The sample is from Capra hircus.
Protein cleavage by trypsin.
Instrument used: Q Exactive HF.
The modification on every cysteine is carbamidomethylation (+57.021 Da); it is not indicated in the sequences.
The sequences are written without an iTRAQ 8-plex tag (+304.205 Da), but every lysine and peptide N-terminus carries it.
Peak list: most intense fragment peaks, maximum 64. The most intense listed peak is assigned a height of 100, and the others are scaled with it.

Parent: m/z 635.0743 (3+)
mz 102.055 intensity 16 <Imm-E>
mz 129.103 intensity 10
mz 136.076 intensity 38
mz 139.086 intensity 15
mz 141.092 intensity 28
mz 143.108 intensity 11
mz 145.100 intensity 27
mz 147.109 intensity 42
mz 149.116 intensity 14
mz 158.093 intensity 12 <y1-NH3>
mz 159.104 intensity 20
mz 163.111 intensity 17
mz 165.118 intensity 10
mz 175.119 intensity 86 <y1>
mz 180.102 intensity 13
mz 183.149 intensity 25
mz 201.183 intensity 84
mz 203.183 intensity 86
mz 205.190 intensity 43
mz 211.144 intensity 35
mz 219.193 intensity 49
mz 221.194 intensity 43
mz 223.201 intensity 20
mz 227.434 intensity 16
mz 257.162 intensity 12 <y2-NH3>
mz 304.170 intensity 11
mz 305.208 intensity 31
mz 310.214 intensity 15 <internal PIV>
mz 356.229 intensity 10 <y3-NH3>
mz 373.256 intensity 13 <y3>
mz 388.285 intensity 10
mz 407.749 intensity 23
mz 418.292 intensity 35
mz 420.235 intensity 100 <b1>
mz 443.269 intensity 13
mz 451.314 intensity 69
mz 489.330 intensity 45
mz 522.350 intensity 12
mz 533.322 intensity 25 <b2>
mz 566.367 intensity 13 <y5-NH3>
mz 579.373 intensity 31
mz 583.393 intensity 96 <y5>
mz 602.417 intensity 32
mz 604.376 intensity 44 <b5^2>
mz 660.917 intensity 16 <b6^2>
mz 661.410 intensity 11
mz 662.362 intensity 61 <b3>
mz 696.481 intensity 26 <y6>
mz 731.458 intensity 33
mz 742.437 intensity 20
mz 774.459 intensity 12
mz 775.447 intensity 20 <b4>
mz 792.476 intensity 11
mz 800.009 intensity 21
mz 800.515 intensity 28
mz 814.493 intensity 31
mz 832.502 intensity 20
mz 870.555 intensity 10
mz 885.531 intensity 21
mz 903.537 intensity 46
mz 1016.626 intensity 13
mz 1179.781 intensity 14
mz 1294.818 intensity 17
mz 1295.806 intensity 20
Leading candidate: DLEIKIPIVVR
Certainty: 0.99
Alternatives: nothing close
Chemical formula: C74[13C]14H155N21[15N]2O22
Theoretical neutral mass: 1902.2127 Da
Bond coverage: 8 of 10
From protein: Succinate--CoA ligase [ADP-forming] subunit beta, mitochondrial (SUCLA2, A0A8C2Y366)
Neutral mass: 1902.201 Da
Order taken from the database: P7-I8
Likely also present: LALETALM[+15.9949]YGAK [z=3] - y1 at 451.314, b2 at 489.330, y2 at 522.350, y3 at 579.373, b3 at 602.417, b4 at 731.458, y4 at 742.437, b5 at 832.502, b6 at 903.537, b7 at 1016.626